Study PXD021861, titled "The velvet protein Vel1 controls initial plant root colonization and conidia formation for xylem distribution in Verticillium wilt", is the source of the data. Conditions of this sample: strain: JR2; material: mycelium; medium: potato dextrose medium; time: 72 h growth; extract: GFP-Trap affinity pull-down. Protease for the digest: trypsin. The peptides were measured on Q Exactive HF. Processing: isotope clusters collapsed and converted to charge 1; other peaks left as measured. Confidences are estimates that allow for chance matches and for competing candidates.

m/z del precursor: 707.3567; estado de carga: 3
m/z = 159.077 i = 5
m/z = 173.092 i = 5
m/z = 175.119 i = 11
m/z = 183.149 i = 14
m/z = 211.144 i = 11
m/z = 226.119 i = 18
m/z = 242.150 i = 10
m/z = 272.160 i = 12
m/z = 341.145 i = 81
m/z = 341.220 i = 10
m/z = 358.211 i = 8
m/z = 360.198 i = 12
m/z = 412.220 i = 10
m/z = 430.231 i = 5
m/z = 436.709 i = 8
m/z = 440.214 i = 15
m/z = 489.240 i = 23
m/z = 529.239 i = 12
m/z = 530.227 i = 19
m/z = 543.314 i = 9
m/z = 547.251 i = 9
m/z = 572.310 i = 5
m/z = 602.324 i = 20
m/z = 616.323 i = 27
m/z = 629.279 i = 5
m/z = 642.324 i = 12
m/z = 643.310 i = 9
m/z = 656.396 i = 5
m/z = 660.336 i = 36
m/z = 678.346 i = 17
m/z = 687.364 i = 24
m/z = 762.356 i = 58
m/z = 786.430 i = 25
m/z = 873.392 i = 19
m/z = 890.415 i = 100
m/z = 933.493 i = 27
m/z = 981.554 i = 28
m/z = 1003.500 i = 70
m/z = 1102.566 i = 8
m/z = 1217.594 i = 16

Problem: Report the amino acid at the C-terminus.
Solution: The residue is arginine (R).

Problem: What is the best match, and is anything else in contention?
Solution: {"QYTATLPQDVIQC[Carbamidomethyl]LENAR": "90%"}

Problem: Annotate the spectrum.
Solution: 175.119 [y1], 360.198 [y3], 489.240 [y4], 602.324 [y5], 762.356 [y6], 890.415 [y7], 1003.500 [y8], 1102.566 [y9], 1217.594 [y10], 678.346 [b6], 873.392 [y7-NH3], 436.709 [y7-H2O++], 547.251 [b5-H2O], 660.336 [b6-H2O], 173.092 [TA internal], 183.149 [LP-CO internal], 211.144 [LP internal], 226.119 [PQ internal], 242.150 [IQ internal], 341.145 [PQD internal], 341.220 [VIQ internal], 440.214 [PQDV internal]

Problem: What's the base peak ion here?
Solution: m/z 890.415 = y7; the last 7 residues (QCLENAR), charge 1+.